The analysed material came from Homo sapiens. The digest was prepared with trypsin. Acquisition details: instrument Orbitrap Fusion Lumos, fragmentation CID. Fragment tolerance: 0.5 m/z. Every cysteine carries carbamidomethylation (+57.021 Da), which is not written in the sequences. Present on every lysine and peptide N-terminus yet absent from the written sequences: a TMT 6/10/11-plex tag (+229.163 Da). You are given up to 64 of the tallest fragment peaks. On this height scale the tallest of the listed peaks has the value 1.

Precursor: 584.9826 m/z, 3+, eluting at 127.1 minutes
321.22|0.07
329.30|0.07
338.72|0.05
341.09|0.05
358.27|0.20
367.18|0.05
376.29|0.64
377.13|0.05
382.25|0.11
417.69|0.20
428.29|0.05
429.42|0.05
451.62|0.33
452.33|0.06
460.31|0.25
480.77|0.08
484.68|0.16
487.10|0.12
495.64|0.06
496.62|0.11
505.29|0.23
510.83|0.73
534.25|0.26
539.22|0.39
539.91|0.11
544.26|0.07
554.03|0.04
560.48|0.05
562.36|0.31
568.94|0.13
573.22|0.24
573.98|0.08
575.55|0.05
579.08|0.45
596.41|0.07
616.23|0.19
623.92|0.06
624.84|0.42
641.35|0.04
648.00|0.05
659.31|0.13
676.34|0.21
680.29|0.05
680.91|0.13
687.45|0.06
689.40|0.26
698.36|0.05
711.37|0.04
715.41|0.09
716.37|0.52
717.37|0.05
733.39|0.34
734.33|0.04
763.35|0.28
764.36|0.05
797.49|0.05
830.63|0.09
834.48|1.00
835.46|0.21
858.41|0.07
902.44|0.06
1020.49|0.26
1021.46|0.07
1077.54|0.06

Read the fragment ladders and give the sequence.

A precursor at m/z 584.9826 with charge 3+ means a neutral mass of 1751.926 Da.

Take water plus a proton (19.018) as the start and read the y series from the C-terminus:
y1 376.29: +357.27 = K(+229.16)
y2 505.29: +129.00 = E
y3 562.36: +57.07 = G
y4 676.34: +113.98 = N
y5 733.39: +57.05 = G
Delta mass, final y ion to intact peptide (MH+): 1019.54 = a gap, left open

The b-ion series, read from the N-terminus, with a start of 1.007 (one proton):
b(n) 616.23: +615.22 = a gap, left open
b(n) 763.35: +147.12 = F
b(n) 834.48: +71.13 = A
b(n) 1020.49: +186.01 = W
b(n) 1077.54: +57.05 = G

The steps fix [615.22 Da]FAWGNGEK, where a mass stands for residues that they leave open.

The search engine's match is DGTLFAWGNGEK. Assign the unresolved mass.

The gap of 615.22 is (+229.16)-DGTL, calculated 615.343.
Calculated mass 1751.925 Da; observed 1751.926 Da.

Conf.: near certain, 99%
Peak labels: 834.48 b6, 510.83 b7 2+, 376.29 y1, 716.37 y5-NH3, 579.08 precursor-H2O 3+, 624.84 b10 2+, 539.22 b8 2+, 733.39 y5, 562.36 y3, 763.35 b5, 689.40 b11 2+, 1020.49 b7, 460.31 y6 2+, 505.29 y2, 676.34 y4, 835.46 b6 13C, 417.69 b6 2+, 358.27 y1-H2O, 616.23 b4, 659.31 y4-NH3, 382.25 b5 2+, 715.41 y5-H2O, 544.26 y3-H2O, 596.41 b9 2+, 1021.46 b7 13C, 902.44 y6-NH3, 1077.54 b8, 680.29 b11-H2O 2+, 367.18 y5 2+, 338.72 y4 2+, 377.13 y1 13C, 717.37 y5-NH3 13C, 764.36 b5 13C, 734.33 y5 13C